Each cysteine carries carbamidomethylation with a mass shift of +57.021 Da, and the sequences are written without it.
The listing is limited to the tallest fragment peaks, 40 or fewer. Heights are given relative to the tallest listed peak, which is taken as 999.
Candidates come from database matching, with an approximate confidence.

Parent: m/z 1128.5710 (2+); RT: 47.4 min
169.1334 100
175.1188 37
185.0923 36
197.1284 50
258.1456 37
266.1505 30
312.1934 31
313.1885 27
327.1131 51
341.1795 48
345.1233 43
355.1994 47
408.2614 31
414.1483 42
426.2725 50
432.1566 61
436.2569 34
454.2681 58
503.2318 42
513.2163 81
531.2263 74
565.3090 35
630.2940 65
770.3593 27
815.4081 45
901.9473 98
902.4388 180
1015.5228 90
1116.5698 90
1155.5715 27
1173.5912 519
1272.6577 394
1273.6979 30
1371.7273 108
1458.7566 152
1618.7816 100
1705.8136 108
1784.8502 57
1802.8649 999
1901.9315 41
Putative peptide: LGSPVPSCSVVGTISSYYVQR
Match confidence: 99%
Calculated mass: 2255.1256 Da
Error: +0.8 ppm
Explained intensity: 92%
Backbone bonds with an ion: 15 of 20
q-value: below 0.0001
From protein: Xylulose kinase (Xylb, Q3TNA1)
Location: 260-280
Organism: Mus musculus
Measured neutral mass: 2255.127 Da
Matched peaks:
- 175.1188: y1
- 565.3090: y4
- 815.4081: y6
- 902.4388: y7
- 1015.5228: y8
- 1116.5698: y9
- 1173.5912: y10
- 1272.6577: y11
- 1371.7273: y12
- 1458.7566: y13
- 1618.7816: y14
- 1705.8136: y15
- 1802.8649: y16
- 901.9473: y16²⁺
- 1901.9315: y17
- 258.1456: b3
- 355.1994: b4
- 454.2681: b5
- 1155.5715: y10-H2O
- 1784.8502: y16-H2O
- 436.2569: b5-H2O
- 426.2725: a5
- 169.1334: internal PV-CO
- 185.0923: internal SP
- 197.1284: internal PV
- 327.1131: internal PSC-H2O
- 341.1795: internal GSPV
- 345.1233: internal PSC
- 432.1566: internal PSCS
- 531.2263: internal PSCSV
- 630.2940: internal PSCSVV

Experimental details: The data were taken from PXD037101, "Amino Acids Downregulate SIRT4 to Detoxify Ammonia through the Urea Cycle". Source species: Mus musculus. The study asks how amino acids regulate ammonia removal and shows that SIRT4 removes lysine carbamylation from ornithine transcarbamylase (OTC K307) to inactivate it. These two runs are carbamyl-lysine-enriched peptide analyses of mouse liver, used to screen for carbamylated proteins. Conditions of this sample: material: liver; extract: carbamyl-lysine peptide immunoenrichment. The digest was prepared with trypsin. Instrument: Orbitrap Fusion Lumos, HCD.